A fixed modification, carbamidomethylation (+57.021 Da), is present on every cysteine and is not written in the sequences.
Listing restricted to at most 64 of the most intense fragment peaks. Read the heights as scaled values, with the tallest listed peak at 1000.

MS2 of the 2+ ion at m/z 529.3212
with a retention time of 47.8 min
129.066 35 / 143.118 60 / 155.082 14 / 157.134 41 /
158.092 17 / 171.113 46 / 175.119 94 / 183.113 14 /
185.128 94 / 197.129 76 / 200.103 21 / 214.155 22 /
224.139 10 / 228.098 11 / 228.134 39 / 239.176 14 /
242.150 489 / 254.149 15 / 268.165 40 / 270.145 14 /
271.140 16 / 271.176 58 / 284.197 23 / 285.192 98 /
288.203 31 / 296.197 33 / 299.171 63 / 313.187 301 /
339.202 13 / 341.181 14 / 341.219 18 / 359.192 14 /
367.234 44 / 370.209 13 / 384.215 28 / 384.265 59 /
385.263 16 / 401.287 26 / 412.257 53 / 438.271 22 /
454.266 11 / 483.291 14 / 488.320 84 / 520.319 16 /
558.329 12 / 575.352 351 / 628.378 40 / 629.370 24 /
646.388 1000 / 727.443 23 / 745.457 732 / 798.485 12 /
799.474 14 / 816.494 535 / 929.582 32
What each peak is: 175.12 y_1 +R | 288.20 y_2 +L | 401.29 y_3 +L | 488.32 y_4 +S | 575.35 y_5 +S | 646.39 y_6 +A | 745.46 y_7 +V | 816.49 y_8 +A | 929.58 y_9 +L | 129.07 b_2 +GA | 242.15 b_3 +L | 313.19 b_4 +A | 412.26 b_5 +V | 483.29 b_6 +A | 158.09 y_1-NH3 | 271.18 y_2-NH3 | 558.33 y_5-NH3 | 628.38 y_6-H2O | 727.44 y_7-H2O | 798.49 y_8-H2O | 799.47 y_8-NH3 | 224.14 b_3-H2O | 214.16 a_3 | 285.19 a_4 | 520.32 precursor-H2O^2 | 143.12 int. AV-CO | 157.13 int. AL-CO | 171.11 int. AV | 185.13 int. AL | 284.20 int. LAV | 359.19 int. ASSL
Suggested sequence: GALAVASSLLR (99%)
Mods: none
Chemical formula: C46H84N14O14
Monoisotopic mass: 1056.6291 Da
Cleavages seen: 9 of 10
Protein match: Oxidative stress-induced growth inhibitor 1 (OSGIN1, Q9UJX0)
Position in protein: 460-470
Order not shown by the fragments: G1-A2

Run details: The sample material stems from Homo sapiens. Acquired with HCD fragmentation.